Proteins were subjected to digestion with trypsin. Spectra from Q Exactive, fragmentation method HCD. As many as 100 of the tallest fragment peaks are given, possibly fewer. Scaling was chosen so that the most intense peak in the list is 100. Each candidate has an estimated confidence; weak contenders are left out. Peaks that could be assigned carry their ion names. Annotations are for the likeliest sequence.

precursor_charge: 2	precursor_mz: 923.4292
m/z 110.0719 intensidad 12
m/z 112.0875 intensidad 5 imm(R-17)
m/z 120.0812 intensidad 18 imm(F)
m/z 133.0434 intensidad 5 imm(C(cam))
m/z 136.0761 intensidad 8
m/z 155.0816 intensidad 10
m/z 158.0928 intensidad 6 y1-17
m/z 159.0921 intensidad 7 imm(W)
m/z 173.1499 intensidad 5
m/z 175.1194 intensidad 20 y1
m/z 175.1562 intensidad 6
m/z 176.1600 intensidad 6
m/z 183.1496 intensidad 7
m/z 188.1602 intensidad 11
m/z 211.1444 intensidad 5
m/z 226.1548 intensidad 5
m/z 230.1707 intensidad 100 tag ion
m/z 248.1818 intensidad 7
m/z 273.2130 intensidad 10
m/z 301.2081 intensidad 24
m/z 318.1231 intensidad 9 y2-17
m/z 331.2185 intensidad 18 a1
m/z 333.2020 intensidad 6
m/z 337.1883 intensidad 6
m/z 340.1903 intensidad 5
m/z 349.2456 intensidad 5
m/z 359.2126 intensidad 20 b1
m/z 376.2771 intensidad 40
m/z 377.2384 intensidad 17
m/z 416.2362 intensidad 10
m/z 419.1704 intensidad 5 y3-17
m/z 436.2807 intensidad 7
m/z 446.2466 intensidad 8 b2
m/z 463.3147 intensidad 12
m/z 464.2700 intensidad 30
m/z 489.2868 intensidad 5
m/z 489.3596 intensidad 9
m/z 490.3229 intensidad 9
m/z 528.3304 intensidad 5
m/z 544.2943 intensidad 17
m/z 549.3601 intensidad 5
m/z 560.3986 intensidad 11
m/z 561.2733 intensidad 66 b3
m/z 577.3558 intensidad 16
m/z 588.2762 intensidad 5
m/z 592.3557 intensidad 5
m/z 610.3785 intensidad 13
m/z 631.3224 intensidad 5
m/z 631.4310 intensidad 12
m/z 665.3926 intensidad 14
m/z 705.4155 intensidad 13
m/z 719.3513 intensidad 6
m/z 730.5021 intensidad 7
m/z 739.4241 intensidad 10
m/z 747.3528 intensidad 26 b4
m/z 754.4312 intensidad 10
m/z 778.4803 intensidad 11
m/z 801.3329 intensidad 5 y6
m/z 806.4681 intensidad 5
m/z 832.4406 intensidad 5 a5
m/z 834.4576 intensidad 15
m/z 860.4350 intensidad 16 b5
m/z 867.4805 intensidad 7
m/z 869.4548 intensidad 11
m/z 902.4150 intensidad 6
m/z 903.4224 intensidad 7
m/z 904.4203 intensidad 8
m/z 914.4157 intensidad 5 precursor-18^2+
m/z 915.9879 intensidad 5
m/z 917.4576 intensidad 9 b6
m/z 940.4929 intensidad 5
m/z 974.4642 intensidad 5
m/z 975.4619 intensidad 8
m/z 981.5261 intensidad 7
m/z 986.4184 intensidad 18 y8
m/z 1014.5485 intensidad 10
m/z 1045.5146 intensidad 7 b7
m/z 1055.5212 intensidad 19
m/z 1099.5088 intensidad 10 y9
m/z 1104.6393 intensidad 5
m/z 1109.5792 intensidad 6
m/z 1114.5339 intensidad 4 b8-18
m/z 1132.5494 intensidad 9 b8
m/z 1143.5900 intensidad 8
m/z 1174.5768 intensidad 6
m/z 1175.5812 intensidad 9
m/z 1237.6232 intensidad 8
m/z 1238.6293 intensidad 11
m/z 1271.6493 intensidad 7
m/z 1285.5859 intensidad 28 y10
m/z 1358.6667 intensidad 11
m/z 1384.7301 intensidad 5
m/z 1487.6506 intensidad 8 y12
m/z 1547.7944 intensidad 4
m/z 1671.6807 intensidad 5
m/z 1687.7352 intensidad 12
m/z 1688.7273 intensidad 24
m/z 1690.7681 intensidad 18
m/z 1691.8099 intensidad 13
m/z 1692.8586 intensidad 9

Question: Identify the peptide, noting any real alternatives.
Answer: [TMT6plex]-ESDWLGQSMFTC[Carbamidomethyl]R
Certainty: 99%

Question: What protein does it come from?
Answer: Immunoglobulin heavy constant mu (IGHM, P01871), residues 186 to 198.